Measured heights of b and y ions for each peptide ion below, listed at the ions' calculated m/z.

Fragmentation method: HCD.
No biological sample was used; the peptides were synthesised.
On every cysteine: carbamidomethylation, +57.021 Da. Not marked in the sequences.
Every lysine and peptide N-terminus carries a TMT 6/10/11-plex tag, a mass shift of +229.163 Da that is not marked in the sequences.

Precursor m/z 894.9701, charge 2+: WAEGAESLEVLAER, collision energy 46
175.119 ... 100 [y1]
304.162 ... 11 [y2]
375.199 ... 14 [y3]
416.250 ... 60 [b1]
487.287 ... 29 [b2]
488.283 ... 15 [y4]
587.351 ... 23 [y5]
616.329 ... 28 [b3]
673.351 ... 36 [b4]
716.394 ... 15 [y6]
744.388 ... 31 [b5]
829.478 ... 3 [y7]
873.430 ... 29 [b6]
916.510 ... 9 [y8]
960.462 ... 27 [b7]
1045.552 ... 5 [y9]
1073.547 ... 5 [b8]
1116.589 ... 1 [y10]
1173.611 ... 6 [y11]
1202.589 ... 8 [b9]
1302.654 ... 2 [y12]
1373.691 ... 3 [y13]
1614.821 ... 1 [b13]

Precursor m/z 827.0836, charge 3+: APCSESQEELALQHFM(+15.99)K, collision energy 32
301.207 ... 100 [b1]
335.693 ... 3 [y3^2]
376.276 ... 47 [y1]
398.260 ... 3 [b2]
404.223 ... 64 [y4^2]
468.252 ... 11 [y5^2]
523.311 ... 39 [y2]
524.794 ... 18 [y6^2]
558.291 ... 22 [b3]
616.855 ... 12 [y8^2]
645.323 ... 16 [b4]
670.380 ... 79 [y3]
745.897 ... 4 [y10^2]
774.365 ... 72 [b5]
807.438 ... 66 [y4]
861.397 ... 33 [b6]
905.436 ... 26 [b14^2]
917.964 ... 2 [y13^2]
935.497 ... 30 [y5]
961.480 ... 6 [y14^2]
978.970 ... 15 [b15^2]
989.456 ... 40 [b7]
1048.581 ... 20 [y6]
1052.487 ... 4 [b16^2]
1090.022 ... 21 [y16^2]
1118.499 ... 24 [b8]
1232.702 ... 5 [y8]
1247.541 ... 61 [b9]
1360.625 ... 25 [b10]
1431.662 ... 35 [b11]
1544.746 ... 22 [b12]
1672.805 ... 18 [b13]

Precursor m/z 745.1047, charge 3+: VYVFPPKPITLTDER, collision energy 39
175.119 ... 28 [y1]
304.162 ... 100 [y2]
329.239 ... 35 [b1]
419.188 ... 3 [y3]
492.302 ... 35 [b2]
520.236 ... 2 [y4]
591.370 ... 52 [b3]
645.405 ... 27 [b7^2]
651.385 ... 3 [y9^2]
699.911 ... 9 [y10^2]
734.368 ... 5 [y6]
738.439 ... 45 [b4]
748.438 ... 40 [y11^2]
750.473 ... 7 [b9^2]
800.997 ... 5 [b10^2]
821.972 ... 8 [y12^2]
944.505 ... 28 [y8]
953.038 ... 6 [y14^2]
965.576 ... 18 [b13^2]
1398.815 ... 7 [y10]
1495.868 ... 11 [y11]

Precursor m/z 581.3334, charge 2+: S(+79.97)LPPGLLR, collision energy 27
175.119 ... 47 [y1]
288.203 ... 8 [y2]
397.169 ... 53 [b1]
401.287 ... 3 [y3]
510.253 ... 24 [b2]
555.361 ... 10 [y5]
607.305 ... 4 [b3]
652.414 ... 100 [y6]
761.380 ... 7 [b5]
765.498 ... 40 [y7]
874.464 ... 13 [b6]
987.548 ... 12 [b7]

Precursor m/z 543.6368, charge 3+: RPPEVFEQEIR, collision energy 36
175.119 ... 42 [y1]
288.203 ... 82 [y2]
355.213 ... 27 [b4^2]
386.271 ... 8 [b1]
404.748 ... 7 [b5^2]
417.246 ... 7 [y3]
478.282 ... 14 [b6^2]
542.803 ... 45 [b7^2]
545.304 ... 23 [y4]
606.832 ... 51 [b8^2]
622.320 ... 12 [y10^2]
671.354 ... 100 [b9^2]
674.347 ... 25 [y5]
709.419 ... 6 [b4]
727.896 ... 12 [b10^2]
821.415 ... 33 [y6]
920.484 ... 18 [y7]
955.556 ... 2 [b6]
1049.526 ... 3 [y8]
1084.599 ... 3 [b7]
1146.579 ... 3 [y9]
1212.657 ... 3 [b8]
1243.632 ... 8 [y10]

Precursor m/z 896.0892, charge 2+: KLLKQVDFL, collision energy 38
585.931 ... 15 [b4^2]
587.428 ... 15 [b1]
649.960 ... 29 [b5^2]
699.494 ... 14 [b6^2]
700.512 ... 8 [b2]
757.008 ... 100 [b7^2]
813.596 ... 7 [b3]
830.542 ... 7 [b8^2]
978.582 ... 4 [y6]
1091.666 ... 3 [y7]
1204.750 ... 3 [y8]

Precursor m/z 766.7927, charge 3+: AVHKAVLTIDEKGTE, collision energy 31
301.207 ... 33 [b1]
400.276 ... 17 [b2]
447.800 ... 17 [b4^2]
483.318 ... 50 [b5^2]
532.853 ... 100 [b6^2]
589.395 ... 100 [b7^2]
639.919 ... 33 [b8^2]
753.974 ... 83 [b10^2]
792.430 ... 50 [y5]
907.457 ... 33 [y6]
950.051 ... 17 [y13^2]
1020.541 ... 17 [y7]
1121.589 ... 33 [y8]
1234.673 ... 17 [y9]

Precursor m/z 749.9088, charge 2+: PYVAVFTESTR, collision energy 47
175.119 ... 94 [y1]
276.167 ... 18 [y2]
327.223 ... 4 [b1]
363.199 ... 44 [y3]
490.286 ... 78 [b2]
492.241 ... 8 [y4]
505.269 ... 2 [y9^2]
589.355 ... 74 [b3]
593.289 ... 7 [y5]
660.392 ... 100 [b4]
740.357 ... 4 [y6]
759.460 ... 30 [b5]
839.426 ... 5 [y7]
906.529 ... 3 [b6]
910.463 ... 6 [y8]
1009.531 ... 3 [y9]
1172.595 ... 3 [y10]

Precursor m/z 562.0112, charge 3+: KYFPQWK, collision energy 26
294.218 ... 6 [b1^2]
375.749 ... 15 [b2^2]
376.276 ... 8 [y1]
394.237 ... 22 [y4^2]
449.284 ... 100 [b3^2]
467.771 ... 3 [y5^2]
497.810 ... 2 [b4^2]
561.839 ... 61 [b5^2]
587.428 ... 3 [b1]
654.879 ... 5 [b6^2]
690.414 ... 7 [y3]
750.491 ... 4 [b2]
787.466 ... 53 [y4]
897.560 ... 11 [b3]
934.535 ... 3 [y5]
1097.598 ... 2 [y6]

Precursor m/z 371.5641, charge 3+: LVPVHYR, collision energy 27
175.119 ... 8 [y1]
238.124 ... 30 [y3^2]
336.185 ... 11 [y5^2]
338.182 ... 26 [y2]
343.254 ... 26 [b1]
388.255 ... 2 [b5^2]
442.323 ... 100 [b2]
475.241 ... 65 [y3]
539.375 ... 2 [b3]
574.310 ... 12 [y4]
638.444 ... 15 [b4]
671.362 ... 9 [y5]

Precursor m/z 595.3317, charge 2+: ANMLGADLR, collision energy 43
175.119 ... 36 [y1]
288.203 ... 100 [y2]
301.207 ... 12 [b1]
403.230 ... 1 [y3]
415.250 ... 22 [b2]
531.289 ... 2 [y5]
546.291 ... 18 [b3]
644.373 ... 2 [y6]
659.375 ... 6 [b4]
716.396 ... 9 [b5]
775.413 ... 1 [y7]
787.433 ... 3 [b6]
889.456 ... 2 [y8]
902.460 ... 9 [b7]

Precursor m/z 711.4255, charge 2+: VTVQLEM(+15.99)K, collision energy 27
329.239 ... 100 [b1]
376.276 ... 23 [y1]
430.286 ... 41 [b2]
447.252 ... 2 [y5^2]
523.311 ... 23 [y2]
529.355 ... 40 [b3]
547.310 ... 3 [y7^2]
652.354 ... 20 [y3]
657.413 ... 49 [b4]
765.438 ... 18 [y4]
770.497 ... 20 [b5]
893.496 ... 14 [y5]
899.540 ... 17 [b6]
992.565 ... 7 [y6]
1046.575 ... 3 [b7]
1093.612 ... 25 [y7]